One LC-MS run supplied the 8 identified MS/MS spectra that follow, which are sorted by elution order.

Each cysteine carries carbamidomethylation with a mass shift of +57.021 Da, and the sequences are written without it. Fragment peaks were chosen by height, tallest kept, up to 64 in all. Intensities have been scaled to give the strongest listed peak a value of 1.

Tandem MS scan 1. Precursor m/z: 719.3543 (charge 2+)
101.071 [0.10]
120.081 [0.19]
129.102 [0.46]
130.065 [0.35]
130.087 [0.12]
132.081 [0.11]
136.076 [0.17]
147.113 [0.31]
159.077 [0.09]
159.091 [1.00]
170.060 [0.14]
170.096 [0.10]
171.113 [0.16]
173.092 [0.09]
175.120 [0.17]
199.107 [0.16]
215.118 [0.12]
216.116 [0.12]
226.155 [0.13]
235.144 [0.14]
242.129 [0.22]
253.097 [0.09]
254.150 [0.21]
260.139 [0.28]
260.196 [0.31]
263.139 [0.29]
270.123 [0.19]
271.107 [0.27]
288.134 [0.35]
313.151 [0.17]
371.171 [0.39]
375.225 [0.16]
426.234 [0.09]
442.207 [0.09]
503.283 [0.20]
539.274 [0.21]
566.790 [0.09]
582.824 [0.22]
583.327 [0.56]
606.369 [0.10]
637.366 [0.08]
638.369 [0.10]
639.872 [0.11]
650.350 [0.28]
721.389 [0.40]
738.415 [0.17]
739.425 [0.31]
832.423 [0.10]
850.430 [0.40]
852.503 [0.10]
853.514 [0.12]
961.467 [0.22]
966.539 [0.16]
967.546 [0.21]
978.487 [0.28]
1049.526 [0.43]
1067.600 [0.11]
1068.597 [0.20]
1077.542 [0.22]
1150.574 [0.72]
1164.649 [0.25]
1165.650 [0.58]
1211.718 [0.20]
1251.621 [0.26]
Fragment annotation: Imm-Q 101.071, Imm-F 120.081, y1-H2O 129.102, y1-NH3 130.087, y1 147.113, Imm-W 159.091, int TA 173.092, a2 260.139, y2 260.196, b2-H2O 270.123, b2 288.134, b3-H2O 371.171, y3 375.225, b4-H2O 442.207, y4 503.283, y10-H2O²⁺ 566.790, y5 650.350, y6 721.389, y7-H2O 832.423, y7 850.430, y8-NH3 961.467, y8 978.487, y9 1049.526, y10 1150.574, y11 1251.621
Best hit: WTTAQEAFQDLK, probability 0.99
Theoretical neutral mass: 1436.6936 Da | Share of listed intensity explained: 50% | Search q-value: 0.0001 | Protein: Acetyl-CoA hydrolase (PSYICH_LOCUS1176, A0A9P0CIF1)

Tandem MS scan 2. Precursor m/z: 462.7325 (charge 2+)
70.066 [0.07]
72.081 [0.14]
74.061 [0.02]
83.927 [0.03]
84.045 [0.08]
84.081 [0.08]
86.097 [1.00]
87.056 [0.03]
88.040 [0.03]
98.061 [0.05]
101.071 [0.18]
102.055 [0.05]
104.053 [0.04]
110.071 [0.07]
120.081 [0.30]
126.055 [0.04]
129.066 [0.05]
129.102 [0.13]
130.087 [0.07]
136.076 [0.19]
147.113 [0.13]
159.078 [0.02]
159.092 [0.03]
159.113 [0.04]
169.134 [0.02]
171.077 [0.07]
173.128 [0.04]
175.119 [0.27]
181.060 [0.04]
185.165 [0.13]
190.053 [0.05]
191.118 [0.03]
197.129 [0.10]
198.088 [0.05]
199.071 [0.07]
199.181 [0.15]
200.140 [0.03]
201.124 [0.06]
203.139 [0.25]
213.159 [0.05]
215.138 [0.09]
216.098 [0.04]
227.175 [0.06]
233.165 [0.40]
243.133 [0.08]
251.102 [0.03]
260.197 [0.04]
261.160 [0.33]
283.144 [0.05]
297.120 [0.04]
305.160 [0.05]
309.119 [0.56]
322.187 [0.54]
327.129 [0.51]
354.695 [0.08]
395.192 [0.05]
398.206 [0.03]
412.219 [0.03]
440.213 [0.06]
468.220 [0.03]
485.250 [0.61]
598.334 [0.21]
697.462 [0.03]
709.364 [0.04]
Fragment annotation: a1 84.045, Imm-L/I 86.097, Imm-Q 101.071, Imm-F 120.081, Imm-Y 136.076, a2 171.077, y1 175.119, b2-H2O 181.060, int SQ-H2O 198.088, b2 199.071, int SQ 216.098, y2-NH3 305.160, b3-H2O 309.119, y2 322.187, b3 327.129, a4 412.219, b4 440.213, y3-NH3 468.220, y3 485.250, y4 598.334, y5-NH3 709.364
Best hit: [Gln->pyro-Glu]-QSQLYFR, probability 0.99
Theoretical neutral mass: 923.4501 Da | Share of listed intensity explained: 60% | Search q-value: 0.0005 | Protein: W2 domain-containing protein (PSYICH_LOCUS12774, A0A9P0DA29)

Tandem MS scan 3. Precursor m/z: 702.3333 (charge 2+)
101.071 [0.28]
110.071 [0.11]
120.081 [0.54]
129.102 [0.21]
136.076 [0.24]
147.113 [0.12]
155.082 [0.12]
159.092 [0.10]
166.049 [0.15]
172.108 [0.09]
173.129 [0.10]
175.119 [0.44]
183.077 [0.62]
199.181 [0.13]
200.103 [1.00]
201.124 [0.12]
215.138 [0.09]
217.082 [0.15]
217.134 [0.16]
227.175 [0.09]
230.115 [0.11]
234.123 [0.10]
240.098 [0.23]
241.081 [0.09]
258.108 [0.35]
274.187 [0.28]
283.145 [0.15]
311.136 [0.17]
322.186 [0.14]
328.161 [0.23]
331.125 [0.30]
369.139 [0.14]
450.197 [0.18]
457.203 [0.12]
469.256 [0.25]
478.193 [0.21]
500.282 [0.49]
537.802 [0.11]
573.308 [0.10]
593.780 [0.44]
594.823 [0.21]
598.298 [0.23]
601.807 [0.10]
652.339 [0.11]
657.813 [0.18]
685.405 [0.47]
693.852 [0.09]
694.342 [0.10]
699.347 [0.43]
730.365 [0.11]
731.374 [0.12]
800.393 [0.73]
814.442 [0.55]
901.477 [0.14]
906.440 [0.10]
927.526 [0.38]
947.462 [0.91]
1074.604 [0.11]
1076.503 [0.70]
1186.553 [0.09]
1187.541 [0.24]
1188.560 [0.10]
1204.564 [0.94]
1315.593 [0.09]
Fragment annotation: Imm-Q 101.071, Imm-F 120.081, a2 172.108, y1 175.119, b2-NH3 183.077, b2 200.103, int QE-CO 230.115, int QE-H2O 240.098, int QE 258.108, b3-NH3 311.136, y2 322.186, b3 328.161, b4 457.203, y3 469.256, y9-H2O²⁺ 593.780, y4 598.298, y10-H2O²⁺ 657.813, y5 699.347, y6 800.393, y7 947.462, y8 1076.503, y9-H2O 1186.553, y9-NH3 1187.541, y9 1204.564, y10-NH3 1315.593
Best hit: AQQEFTTEFFR, probability 0.99
Theoretical neutral mass: 1402.6517 Da | Share of listed intensity explained: 59% | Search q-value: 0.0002 | Protein: Secretory carrier-associated membrane protein (PSYICH_LOCUS4301, A0A9P0G7U1)

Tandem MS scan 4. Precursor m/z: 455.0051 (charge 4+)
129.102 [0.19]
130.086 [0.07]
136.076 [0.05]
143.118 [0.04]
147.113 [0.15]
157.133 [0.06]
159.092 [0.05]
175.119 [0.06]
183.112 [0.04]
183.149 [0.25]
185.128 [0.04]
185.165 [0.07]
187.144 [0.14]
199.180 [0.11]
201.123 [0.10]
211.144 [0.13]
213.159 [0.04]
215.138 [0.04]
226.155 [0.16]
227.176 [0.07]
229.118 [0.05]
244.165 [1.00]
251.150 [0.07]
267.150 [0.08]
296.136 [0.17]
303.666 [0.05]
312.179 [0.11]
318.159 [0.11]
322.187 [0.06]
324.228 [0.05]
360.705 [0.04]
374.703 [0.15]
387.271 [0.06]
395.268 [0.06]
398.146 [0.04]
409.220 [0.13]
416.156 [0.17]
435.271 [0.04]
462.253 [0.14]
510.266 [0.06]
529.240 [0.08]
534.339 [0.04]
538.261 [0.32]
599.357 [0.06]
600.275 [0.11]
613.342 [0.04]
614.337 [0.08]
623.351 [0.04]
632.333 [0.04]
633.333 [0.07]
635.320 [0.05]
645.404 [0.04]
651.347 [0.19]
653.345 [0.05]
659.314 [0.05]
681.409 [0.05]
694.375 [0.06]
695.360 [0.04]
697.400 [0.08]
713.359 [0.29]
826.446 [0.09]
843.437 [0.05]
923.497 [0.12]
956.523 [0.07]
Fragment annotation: y1-H2O 129.102, y1-NH3 130.086, Imm-Y 136.076, y1 147.113, y2-H2O 226.155, y2 244.165, b3 296.136, int ALH 322.187, int LPI 324.228, b7²⁺ 374.703, int PILA 395.268, b4 409.220, int HYD 416.156, int LALH 435.271, a5 510.266, int LHYD 529.240, b5 538.261, a6 623.351, b6-H2O 633.333, int PILALH 645.404, b6 651.347, y5 659.314, y7 843.437, y8 956.523
Best hit: GTHLELPILALHYDPK, probability 0.99
Theoretical neutral mass: 1815.9883 Da | Share of listed intensity explained: 51% | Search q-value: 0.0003 | Protein: Cytochrome P450 (PSYICH_LOCUS13321, A0A9P0DC31)

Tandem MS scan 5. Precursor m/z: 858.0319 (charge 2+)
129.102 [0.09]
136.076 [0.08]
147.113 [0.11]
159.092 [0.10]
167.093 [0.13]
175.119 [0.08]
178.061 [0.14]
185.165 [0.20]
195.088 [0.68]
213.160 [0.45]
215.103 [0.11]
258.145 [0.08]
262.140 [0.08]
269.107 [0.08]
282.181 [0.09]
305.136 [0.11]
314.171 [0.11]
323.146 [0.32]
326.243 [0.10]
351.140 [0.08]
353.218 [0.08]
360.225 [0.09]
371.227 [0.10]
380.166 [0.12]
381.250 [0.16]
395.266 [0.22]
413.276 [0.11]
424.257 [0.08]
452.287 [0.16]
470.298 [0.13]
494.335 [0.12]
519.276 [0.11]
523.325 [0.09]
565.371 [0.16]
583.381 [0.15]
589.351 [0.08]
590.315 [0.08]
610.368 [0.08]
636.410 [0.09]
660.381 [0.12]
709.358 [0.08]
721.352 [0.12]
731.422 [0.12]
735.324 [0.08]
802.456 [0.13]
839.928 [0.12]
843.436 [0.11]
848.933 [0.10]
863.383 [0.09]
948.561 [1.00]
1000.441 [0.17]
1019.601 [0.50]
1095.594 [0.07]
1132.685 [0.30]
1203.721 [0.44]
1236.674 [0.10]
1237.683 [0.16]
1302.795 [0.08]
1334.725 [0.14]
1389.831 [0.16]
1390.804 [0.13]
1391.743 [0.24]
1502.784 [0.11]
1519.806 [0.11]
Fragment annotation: y1-H2O 129.102, y1 147.113, a2 185.165, b2 213.160, int SVA 258.145, int LAP 282.181, b3 326.243, int ALAP 353.218, y4 360.225, int ISVA 371.227, b4-H2O 395.266, b4 413.276, b5-H2O 494.335, b6-H2O 565.371, b6 583.381, y6 610.368, int PQLHIA 660.381, y9 948.561, y10 1019.601, y11 1132.685, y12 1203.721, y13 1302.795, y14 1389.831
Best hit: VLISVALAPQLHIAAAK, probability 0.99
Theoretical neutral mass: 1714.0505 Da | Share of listed intensity explained: 47% | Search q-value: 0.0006 | Protein: Trifunctional purine biosynthetic protein adenosine-3 (PSYICH_LOCUS6474, A0A9P0CQ12)
Probably mixed in: GHQGPAAFLIMASGLDK [z=2] - b2 195.088, y2 262.140, b3 323.146, b4 380.166, y5 519.276, y6 590.315, y7 721.352, y12 1236.674

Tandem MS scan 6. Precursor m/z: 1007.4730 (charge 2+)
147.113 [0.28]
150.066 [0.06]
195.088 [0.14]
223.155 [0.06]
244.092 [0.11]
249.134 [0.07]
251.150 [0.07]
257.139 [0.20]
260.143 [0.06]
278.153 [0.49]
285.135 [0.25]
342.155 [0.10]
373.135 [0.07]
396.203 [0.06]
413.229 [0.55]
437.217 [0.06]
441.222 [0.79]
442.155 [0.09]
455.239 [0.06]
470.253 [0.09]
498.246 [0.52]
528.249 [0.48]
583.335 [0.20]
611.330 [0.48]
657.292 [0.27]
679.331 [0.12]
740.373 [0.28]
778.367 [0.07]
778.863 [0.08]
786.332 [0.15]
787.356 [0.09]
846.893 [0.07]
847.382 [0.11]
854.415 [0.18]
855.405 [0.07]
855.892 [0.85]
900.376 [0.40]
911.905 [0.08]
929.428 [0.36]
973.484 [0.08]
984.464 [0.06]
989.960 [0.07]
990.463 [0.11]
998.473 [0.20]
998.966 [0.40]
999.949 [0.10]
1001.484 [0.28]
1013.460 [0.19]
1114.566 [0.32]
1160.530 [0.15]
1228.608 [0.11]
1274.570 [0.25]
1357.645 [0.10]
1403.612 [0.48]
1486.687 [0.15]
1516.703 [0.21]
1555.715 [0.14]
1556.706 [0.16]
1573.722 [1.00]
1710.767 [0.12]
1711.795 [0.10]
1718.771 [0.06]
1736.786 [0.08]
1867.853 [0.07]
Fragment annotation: y1 147.113, int HG 195.088, int EN 244.092, int FH-CO 257.139, y2-H2O 260.143, y2 278.153, int FH 285.135, int FHG 342.155, int NEE 373.135, a4 413.229, int HGIE 437.217, b4 441.222, int FHGI 455.239, a5 470.253, b5 498.246, y4 528.249, a6 583.335, b6 611.330, y5 657.292, b12²⁺ 679.331, b7 740.373, b14-H2O²⁺ 778.367, b14-H2O²⁺+i 778.863, y6 786.332, y14-H2O²⁺ 846.893, y14-NH3²⁺ 847.382, b8 854.415, y14²⁺ 855.892, y7 900.376, y15²⁺ 929.428, a9 973.484, b9-NH3 984.464, precursor-H2O²⁺ 998.473, precursor-NH3²⁺ 998.966, b9 1001.484, y8 1013.460, b10 1114.566, y9 1160.530, b11 1228.608, y10 1274.570, b12 1357.645, y11 1403.612, b13 1486.687, y12 1516.703, b14-H2O 1555.715, b14-NH3 1556.706, b14 1573.722, y14 1710.767, b15-H2O 1718.771, b15 1736.786
Best hit: GVFHGIENFINEESYMK, probability 0.99
Theoretical neutral mass: 2012.9302 Da | Share of listed intensity explained: 92% | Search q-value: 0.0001 | Protein: glutamate dehydrogenase [NAD(P)(+)] (PSYICH_LOCUS13718, A0A9P0D849)

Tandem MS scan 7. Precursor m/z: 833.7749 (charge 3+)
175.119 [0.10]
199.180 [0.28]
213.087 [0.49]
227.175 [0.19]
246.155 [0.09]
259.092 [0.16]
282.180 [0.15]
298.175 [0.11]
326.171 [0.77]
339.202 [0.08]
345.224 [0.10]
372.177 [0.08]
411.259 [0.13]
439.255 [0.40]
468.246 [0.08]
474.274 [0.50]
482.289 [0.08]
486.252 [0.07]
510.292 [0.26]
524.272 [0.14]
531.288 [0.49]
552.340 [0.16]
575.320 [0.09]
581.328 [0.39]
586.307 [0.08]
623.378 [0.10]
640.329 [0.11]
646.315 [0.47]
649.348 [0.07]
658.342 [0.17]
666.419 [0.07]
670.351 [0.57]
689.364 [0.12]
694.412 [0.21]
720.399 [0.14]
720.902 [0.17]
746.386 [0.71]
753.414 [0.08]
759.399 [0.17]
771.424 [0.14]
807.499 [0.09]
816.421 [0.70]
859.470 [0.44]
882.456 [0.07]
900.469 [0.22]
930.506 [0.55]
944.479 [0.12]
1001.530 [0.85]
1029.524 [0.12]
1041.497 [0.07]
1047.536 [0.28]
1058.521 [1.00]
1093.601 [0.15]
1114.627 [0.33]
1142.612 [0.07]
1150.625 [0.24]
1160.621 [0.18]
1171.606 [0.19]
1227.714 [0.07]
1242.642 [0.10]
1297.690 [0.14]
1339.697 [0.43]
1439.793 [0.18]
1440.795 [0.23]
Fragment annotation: y1 175.119, y2 246.155, int LPA 282.180, int PAIG 339.202, y3 345.224, b5-H2O 468.246, b5 486.252, y5 531.288, y12²⁺ 586.307, b7-H2O 640.329, y6 646.315, b7 658.342, y14²⁺ 670.351, b8-H2O 753.414, y7 759.399, b8 771.424, y8 816.421, b9-H2O 882.456, b9 900.469, y9 944.479, b10-H2O 1029.524, y11-NH3 1041.497, b10 1047.536, y11 1058.521, b11-H2O 1142.612, b11 1160.621, y12 1171.606, y13 1242.642, y14 1339.697
Best hit: LGSEVTAIEFLPAIGGQGIDGEVAR, probability 0.99
Theoretical neutral mass: 2498.3017 Da | Share of listed intensity explained: 42% | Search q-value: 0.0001 | Protein: Dihydrolipoyl dehydrogenase (PSYICH_LOCUS2886, A0A9P0G820)

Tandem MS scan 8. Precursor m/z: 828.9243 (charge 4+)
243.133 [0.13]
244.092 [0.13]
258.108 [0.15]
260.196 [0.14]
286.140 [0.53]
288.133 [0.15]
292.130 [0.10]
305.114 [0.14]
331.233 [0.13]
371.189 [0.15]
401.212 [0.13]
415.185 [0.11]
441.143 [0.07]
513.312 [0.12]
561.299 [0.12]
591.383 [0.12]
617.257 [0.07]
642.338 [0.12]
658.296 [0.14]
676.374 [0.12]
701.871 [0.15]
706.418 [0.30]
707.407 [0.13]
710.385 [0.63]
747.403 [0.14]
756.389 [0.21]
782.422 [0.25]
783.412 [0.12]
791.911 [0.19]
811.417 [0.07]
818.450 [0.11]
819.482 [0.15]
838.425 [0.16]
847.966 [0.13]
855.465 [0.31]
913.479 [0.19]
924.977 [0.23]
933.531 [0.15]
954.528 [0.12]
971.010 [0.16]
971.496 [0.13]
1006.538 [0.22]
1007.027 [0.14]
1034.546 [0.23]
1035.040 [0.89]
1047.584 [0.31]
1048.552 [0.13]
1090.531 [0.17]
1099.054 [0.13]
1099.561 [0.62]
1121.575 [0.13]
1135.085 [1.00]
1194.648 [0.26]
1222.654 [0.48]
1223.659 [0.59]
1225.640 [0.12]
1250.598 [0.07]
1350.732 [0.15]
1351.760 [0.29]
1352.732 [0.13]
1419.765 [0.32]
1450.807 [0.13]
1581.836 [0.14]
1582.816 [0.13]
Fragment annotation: y3 331.233, int ELQ 371.189, y5 591.383, b6 642.338, y12-NH3²⁺ 701.871, y6 706.418, y12²⁺ 710.385, b7 756.389, y13-NH3²⁺ 783.412, y13²⁺ 791.911, y7 819.482, b8-NH3 838.425, b8 855.465, y8 933.531, b9 954.528, y9 1047.584, y10 1194.648, y12 1419.765, y13 1582.816
Best hit: LASELQNVVENYQIEYPQFNNLDFLLAK, probability 0.90
Theoretical neutral mass: 3311.6714 Da | Share of listed intensity explained: 29% | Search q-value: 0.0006 | Protein: Partial AB-hydrolase lipase domain-containing protein (PSYICH_LOCUS6016, A0A9P0CMV8)

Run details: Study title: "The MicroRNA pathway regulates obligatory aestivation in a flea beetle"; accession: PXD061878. The sample analysed here came from Psylliodes chrysocephalus. Whole bodies of four females pooled, urea/thiourea extraction, chloroform/methanol precipitation, trypsin digestion in RapiGest, C18 StageTip cleanup; nano-LC reversed phase on Q Exactive HF, data-dependent top-10 HCD, label-free quantification in MaxQuant. Experimental condition: material: whole body, adult females (pool of 4). Enzyme: trypsin. MS2 fragmentation method: HCD.